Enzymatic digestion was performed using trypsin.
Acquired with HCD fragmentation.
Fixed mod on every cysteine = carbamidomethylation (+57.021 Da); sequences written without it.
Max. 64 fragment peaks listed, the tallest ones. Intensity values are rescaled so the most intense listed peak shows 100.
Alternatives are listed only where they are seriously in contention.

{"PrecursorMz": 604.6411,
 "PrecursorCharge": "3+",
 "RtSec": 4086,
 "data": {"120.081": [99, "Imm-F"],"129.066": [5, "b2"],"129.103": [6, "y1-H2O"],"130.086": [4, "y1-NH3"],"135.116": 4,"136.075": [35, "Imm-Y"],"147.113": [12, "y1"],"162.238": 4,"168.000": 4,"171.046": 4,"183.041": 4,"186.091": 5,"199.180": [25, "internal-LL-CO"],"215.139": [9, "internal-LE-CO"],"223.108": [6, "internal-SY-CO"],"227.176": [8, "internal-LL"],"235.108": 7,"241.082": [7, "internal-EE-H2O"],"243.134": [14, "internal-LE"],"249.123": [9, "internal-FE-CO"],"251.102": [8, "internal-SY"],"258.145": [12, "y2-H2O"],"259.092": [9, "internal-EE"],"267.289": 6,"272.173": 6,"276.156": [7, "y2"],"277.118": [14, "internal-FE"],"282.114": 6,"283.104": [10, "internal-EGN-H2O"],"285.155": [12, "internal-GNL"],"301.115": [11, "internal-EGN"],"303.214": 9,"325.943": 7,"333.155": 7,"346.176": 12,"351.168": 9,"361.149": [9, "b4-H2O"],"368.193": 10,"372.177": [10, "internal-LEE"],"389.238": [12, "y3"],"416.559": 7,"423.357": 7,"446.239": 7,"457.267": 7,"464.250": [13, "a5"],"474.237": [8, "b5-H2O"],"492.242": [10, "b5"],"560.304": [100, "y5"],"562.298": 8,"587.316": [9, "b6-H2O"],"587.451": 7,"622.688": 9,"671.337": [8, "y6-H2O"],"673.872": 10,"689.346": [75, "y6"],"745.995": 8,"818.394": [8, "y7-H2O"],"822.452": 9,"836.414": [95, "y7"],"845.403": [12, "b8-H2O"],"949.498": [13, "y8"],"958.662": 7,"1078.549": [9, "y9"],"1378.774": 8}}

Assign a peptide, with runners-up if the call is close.
- AGSYLLEELFEGNLEK [0.99]

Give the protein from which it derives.
Vitamin K-dependent protein Z (PROZ, P22891), residues 41 to 56.

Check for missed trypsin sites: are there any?
No site was missed.

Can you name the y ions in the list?
y1, y2, y3, y5, y6, y7, y8 and y9.